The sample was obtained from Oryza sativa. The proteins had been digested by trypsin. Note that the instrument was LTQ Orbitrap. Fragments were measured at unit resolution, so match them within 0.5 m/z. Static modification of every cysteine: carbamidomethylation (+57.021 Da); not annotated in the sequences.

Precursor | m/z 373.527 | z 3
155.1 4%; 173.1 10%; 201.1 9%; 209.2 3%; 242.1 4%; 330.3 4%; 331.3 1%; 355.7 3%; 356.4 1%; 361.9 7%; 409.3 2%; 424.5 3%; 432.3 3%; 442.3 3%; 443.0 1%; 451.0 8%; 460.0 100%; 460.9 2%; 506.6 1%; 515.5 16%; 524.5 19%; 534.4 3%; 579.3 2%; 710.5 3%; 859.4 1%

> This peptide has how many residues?
10 residues in total.

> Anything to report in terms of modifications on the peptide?
No.

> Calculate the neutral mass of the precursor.
1117.559 Da, found by subtracting 1.00728 from the m/z and multiplying the difference by 3.

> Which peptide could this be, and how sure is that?
AEAHMFTALK - high

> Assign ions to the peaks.
- y(4), 432.3
- y(5), 579.3
- y(6), 710.5
- y(6)(2+), 355.7
- y(7)(2+), 424.5
- y(8)(2+), 460.0
- y(9)(2+), 524.5
- b(2), 201.1
- b(4), 409.3
- b(8), 859.4
- y(2)-18, 242.1
- y(8)-18(2+), 451.0
- y(9)-18(2+), 515.5
- a(2), 173.1